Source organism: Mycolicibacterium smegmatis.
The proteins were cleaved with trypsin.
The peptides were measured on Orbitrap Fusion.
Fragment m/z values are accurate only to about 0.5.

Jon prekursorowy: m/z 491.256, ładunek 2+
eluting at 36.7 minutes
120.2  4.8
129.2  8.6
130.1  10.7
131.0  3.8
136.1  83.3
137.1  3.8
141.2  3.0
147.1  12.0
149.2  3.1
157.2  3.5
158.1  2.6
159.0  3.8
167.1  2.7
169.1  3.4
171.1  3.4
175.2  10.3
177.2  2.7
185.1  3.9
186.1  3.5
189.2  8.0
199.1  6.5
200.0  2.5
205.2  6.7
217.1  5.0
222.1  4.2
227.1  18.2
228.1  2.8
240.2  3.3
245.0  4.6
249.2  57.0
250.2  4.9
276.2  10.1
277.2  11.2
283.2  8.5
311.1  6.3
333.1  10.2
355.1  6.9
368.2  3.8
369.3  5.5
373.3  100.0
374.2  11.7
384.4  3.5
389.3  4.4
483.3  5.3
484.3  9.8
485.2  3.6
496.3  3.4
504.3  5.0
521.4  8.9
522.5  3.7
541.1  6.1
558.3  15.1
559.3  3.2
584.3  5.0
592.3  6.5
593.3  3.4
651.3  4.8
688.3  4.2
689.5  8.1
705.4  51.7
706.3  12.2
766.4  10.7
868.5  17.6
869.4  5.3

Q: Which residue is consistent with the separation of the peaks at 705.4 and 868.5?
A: With a residue mass of 163.1, tyrosine (Y) matches the gap of 163.1.

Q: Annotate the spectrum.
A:
immonium F 120.2
y1-H2O+ 129.2
y1-NH3+ 130.1
immonium Y 136.1
y1+ 147.1
a2+ 249.2
y2+ 276.2
b2+ 277.2
y3-H2O+ 355.1
y3+ 373.3
y3+ isotope 374.2
y4-H2O+ 483.3
y4-NH3+ 484.3
y4-NH3+ isotope 485.2
y5+ 558.3
y5+ isotope 559.3
b5-NH3+ 592.3
b5-NH3+ isotope 593.3
b6-NH3+ 689.5
y6+ 705.4
y7+ 868.5
y7+ isotope 869.4

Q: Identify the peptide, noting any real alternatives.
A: IYFGQPEK, 99%

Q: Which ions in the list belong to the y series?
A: y1, y2, y3, y5, y6 and y7.

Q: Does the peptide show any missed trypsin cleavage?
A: None present.

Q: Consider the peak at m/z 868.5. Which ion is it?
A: The peak at m/z 868.5 is the ion y7+, which here means the last 7 residues (YFGQPEK), charge 1+.